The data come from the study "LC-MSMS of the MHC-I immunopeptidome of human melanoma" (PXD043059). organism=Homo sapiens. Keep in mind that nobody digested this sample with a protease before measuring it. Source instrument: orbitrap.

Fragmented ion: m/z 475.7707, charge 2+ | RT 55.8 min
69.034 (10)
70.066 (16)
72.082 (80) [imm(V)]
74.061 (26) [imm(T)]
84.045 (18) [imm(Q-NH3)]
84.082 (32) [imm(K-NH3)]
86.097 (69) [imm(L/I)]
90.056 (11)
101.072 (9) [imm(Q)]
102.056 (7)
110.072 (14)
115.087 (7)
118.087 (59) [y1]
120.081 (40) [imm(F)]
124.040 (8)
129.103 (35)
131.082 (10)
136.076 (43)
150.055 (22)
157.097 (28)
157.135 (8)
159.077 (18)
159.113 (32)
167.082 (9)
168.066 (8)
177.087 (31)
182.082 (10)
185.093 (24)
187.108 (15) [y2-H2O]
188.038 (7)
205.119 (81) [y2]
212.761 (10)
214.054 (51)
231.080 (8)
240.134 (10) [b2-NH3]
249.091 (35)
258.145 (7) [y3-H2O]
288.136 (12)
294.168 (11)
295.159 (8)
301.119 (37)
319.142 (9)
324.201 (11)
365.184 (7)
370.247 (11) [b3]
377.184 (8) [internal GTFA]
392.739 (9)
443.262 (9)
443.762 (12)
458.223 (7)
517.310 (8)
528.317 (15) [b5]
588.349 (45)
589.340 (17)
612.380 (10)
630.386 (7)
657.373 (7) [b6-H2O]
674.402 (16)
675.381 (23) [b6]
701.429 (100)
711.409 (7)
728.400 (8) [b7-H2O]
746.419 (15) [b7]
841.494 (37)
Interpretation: KQIGTFASV
Certainty: firm
Lower-ranked matches: none found
Modified residues: none | Error: +3.7 ppm | Backbone bonds with an ion: 5 of 8 | Source protein: Eukaryotic translation initiation factor 4E type 2 (EIF4E2, O60573) | Residues: 83-91 | Species: Homo sapiens | Precursor neutral mass: 949.527 Da | Residues the ladder does not order: K1-I3, G4-T5